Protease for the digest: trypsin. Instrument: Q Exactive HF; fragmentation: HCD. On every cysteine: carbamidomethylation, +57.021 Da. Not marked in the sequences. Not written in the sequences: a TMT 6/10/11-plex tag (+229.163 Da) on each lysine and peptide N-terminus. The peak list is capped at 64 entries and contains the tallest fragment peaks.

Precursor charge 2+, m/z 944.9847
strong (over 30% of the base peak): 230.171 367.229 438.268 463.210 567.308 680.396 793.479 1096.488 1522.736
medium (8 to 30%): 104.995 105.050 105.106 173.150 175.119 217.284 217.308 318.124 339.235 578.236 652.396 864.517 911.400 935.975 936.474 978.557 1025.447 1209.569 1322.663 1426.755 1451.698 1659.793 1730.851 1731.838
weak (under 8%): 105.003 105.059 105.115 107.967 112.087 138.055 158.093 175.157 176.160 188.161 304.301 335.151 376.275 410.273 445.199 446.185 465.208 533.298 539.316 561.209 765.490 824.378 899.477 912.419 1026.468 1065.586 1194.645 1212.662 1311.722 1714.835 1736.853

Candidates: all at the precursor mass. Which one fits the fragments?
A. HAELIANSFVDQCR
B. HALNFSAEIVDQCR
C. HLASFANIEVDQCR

A (HAELIANSFVDQCR).

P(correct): 99%
Interpreted peaks: 112.087 R-NH3 immonium, 158.093 y1-NH3, 175.119 y1, 230.171 tag ion, 318.124 y2-NH3, 335.151 y2, 339.235 a1, 367.229 b1, 410.273 a2, 438.268 b2, 445.199 y3-H2O, 446.185 y3-NH3, 463.210 y3, 533.298 b8^2, 539.316 a3, 561.209 y4-NH3, 567.308 b3, 578.236 y4, 652.396 a4, 680.396 b4, 793.479 b5, 824.378 y6, 864.517 b6, 911.400 y7, 935.975 precursor-H2O^2, 936.474 precursor-NH3^2, 978.557 b7, 1025.447 y8, 1065.586 b8, 1096.488 y9, 1194.645 b9-H2O, 1209.569 y10, 1212.662 b9, 1311.722 b10, 1322.663 y11, 1426.755 b11, 1451.698 y12, 1522.736 y13, 1714.835 b13